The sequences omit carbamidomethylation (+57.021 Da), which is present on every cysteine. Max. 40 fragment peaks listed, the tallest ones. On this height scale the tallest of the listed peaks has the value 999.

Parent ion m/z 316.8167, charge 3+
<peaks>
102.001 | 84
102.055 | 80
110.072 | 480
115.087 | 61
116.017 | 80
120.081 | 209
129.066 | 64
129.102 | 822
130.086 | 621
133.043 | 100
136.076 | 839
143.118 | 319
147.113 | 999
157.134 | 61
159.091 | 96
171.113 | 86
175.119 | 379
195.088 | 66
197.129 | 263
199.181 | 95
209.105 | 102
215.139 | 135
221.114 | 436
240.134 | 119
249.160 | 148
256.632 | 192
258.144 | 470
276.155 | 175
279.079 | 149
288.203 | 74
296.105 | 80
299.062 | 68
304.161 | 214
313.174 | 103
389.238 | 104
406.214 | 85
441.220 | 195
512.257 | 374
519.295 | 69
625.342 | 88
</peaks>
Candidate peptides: {"CYLAHER": 0.99}
PTMs: only the fixed ones
Elemental formula: C40H61N13O12S
Theoretical neutral mass: 947.4283 Da
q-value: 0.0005
Observed mass: 947.428 Da
Residues the ladder does not order: C1-Y2
Matched peaks: 175.119 (y1), 304.161 (y2), 441.220 (y3), 221.114 (y3(2+)), 512.257 (y4), 256.632 (y4(2+)), 625.342 (y5), 313.174 (y5(2+)), 133.043 (a1), 296.105 (a2), 102.055 (E immonium), 110.072 (H immonium), 136.076 (Y immonium)

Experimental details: The sample is from Arabidopsis thaliana. Sample conditions: genotype: FER-GFP transgenic; treatment: FER-GFP pull-down. The protein sample was treated with trypsin for digestion. Note that the data were acquired on Q Exactive Plus with HCD fragmentation.